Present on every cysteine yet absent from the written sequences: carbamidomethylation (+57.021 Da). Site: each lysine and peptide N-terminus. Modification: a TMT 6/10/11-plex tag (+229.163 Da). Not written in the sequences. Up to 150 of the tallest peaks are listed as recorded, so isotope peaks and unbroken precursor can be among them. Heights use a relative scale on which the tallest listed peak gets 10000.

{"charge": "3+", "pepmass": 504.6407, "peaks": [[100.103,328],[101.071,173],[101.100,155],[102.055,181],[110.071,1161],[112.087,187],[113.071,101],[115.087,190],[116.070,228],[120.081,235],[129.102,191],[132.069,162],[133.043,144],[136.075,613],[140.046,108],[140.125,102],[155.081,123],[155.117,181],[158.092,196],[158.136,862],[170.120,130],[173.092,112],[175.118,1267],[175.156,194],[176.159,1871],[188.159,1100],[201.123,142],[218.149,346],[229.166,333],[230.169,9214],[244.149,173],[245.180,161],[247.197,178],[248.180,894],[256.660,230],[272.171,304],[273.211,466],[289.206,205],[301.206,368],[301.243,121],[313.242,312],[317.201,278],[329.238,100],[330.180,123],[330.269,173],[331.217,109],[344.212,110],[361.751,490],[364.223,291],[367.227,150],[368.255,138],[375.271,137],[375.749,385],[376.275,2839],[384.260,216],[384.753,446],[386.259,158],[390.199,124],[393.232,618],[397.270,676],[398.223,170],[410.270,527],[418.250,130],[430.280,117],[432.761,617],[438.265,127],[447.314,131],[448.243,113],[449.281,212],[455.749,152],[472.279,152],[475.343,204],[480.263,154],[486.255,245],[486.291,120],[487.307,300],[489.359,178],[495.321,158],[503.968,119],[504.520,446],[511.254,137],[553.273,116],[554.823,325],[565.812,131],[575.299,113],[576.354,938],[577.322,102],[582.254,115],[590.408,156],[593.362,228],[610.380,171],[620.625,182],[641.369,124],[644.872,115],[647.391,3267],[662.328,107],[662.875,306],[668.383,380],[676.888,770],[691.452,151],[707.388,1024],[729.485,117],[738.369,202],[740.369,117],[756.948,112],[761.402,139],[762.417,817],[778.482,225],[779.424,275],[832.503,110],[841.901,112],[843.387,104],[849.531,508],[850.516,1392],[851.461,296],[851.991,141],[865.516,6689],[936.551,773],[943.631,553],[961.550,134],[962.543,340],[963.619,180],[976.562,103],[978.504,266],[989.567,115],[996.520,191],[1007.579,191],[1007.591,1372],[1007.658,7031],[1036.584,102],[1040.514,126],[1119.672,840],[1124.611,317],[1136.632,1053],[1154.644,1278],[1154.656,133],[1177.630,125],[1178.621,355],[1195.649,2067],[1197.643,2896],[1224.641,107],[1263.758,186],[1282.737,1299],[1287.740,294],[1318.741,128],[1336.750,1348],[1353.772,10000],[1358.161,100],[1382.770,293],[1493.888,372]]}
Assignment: YKDAAEK 0.99
Theoretical neutral mass: 1510.8964 Da; Error: +2.6 ppm; Matched intensity: 33%; Backbone bonds with an ion: 6 of 6; Observed mass: 1510.900 Da; Stretches of unproven order: none
Fragment ions: 102.055 (immonium E), 136.075 (immonium Y), 230.169 (whole tag), 375.749 (b2(2+)), 376.275 (y1), 393.232 (b1), 487.307 (y2-H2O), 576.354 (y3), 647.391 (y4), 762.417 (y5), 865.516 (b3), 936.551 (b4), 1007.591 (b5), 1119.672 (y6), 1136.632 (b6)

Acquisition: Organism of origin: Nematostella vectensis. Recorded for this sample: material: decellularized mesoglea (extracellular matrix). Proteins were digested with trypsin. The experiment used Q Exactive as its mass spectrometer.